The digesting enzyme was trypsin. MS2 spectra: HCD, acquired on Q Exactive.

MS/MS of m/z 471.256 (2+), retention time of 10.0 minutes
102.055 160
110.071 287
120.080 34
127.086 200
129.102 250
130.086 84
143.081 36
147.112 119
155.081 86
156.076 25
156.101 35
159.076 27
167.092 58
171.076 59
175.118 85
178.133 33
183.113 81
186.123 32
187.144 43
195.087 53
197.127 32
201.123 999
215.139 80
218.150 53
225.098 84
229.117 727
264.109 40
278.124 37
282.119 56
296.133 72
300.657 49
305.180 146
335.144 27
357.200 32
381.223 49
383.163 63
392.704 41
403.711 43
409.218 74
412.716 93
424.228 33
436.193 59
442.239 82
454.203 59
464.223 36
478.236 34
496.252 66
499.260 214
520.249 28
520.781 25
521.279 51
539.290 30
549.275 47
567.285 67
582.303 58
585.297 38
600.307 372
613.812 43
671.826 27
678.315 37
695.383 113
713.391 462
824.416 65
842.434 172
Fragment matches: imm E (102.055); imm H (110.071); y1-H2O (129.102); y1-NH3 (130.086); y1 (147.112); int. TG (159.076); int. GH-CO (167.092); int. LT-CO (187.144); int. GH (195.087); int. LT-H2O (197.127); a2 (201.123); int. LT (215.139); y2 (218.150); int. HS (225.098); b2 (229.117); int. GHS-H2O (264.109); int. TGH-H2O (278.124); int. GHS (282.119); int. TGH (296.133); y6++ (300.657); y3 (305.180); y7++ (357.200); int. TGHS (383.163); int. LTGH (409.218); y8-H2O++ (412.716); y4-H2O (424.228); y4 (442.239); y5 (499.260); y6 (600.307); y7-H2O (695.383); y7 (713.391); y8-H2O (824.416); y8 (842.434)
Plausible peptides: {"VELTGHSAK": "confident"}
Monoisotopic mass: 940.4978 Da | Share of listed intensity explained: 77% | Cleavages seen: 8 of 8 | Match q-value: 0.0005 | Order not fixed by the main ion series: none